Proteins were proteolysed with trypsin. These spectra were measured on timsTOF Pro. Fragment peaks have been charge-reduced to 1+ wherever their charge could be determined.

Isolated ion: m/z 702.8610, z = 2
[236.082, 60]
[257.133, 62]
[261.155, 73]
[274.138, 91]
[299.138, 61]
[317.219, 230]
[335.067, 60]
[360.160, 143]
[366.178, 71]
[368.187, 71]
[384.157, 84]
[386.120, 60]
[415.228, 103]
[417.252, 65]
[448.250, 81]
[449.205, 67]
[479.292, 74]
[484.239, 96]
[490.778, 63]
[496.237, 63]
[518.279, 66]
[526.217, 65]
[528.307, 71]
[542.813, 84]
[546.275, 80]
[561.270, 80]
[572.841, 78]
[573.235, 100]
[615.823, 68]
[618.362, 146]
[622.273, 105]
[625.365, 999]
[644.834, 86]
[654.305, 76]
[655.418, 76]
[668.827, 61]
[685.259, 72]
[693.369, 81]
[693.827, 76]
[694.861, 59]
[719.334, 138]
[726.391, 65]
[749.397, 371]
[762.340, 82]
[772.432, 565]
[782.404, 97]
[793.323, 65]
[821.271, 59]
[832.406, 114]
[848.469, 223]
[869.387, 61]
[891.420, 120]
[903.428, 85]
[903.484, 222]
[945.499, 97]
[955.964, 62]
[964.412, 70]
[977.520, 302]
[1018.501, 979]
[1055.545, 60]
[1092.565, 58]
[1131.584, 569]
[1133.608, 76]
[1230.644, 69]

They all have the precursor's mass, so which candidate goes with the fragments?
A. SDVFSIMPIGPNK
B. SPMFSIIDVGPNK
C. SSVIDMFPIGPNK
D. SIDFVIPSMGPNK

SSVIDMFPIGPNK, labeled C.

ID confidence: 99%
Fragment matches: 625.365 (y6), 1018.501 (y9), 1131.584 (y10), 772.432 (y7), 903.484 (y8), 415.228 (y4), 484.239 (b5-H2O), 274.138 (b3), 762.340 (b7-H2O), 261.155 (y2), 528.307 (y5), 1230.644 (y11), 615.823 (y11++)